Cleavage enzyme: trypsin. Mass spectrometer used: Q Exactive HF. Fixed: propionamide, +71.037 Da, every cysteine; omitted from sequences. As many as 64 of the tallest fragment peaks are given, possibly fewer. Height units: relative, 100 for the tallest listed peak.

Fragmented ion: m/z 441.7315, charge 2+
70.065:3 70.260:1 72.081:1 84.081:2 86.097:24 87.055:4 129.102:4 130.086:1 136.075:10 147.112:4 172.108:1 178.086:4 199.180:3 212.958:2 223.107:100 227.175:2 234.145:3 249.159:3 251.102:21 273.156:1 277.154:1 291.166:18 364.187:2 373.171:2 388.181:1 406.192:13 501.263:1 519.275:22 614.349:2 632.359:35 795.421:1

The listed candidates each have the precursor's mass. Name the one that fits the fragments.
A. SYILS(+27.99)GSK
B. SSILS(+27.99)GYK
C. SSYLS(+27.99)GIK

SYILS(+27.99)GSK, choice A.

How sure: fairly confident
Explained peaks: immonium K-17 at 84.08, immonium L/I at 86.10, y1-18 at 129.10, y1-17 at 130.09, immonium Y at 136.08, y1 at 147.11, IL-28 internal at 199.18, a2 at 223.11, IL internal at 227.18, y2 at 234.15, YI-28 internal at 249.16, b2 at 251.10, y3-18 at 273.16, YI internal at 277.15, y3 at 291.17, b3 at 364.19, LS(+27.99)GS internal at 373.17, y4-18 at 388.18, y4 at 406.19, y5-18 at 501.26, y5 at 519.28, y6-18 at 614.35, y6 at 632.36, y7 at 795.42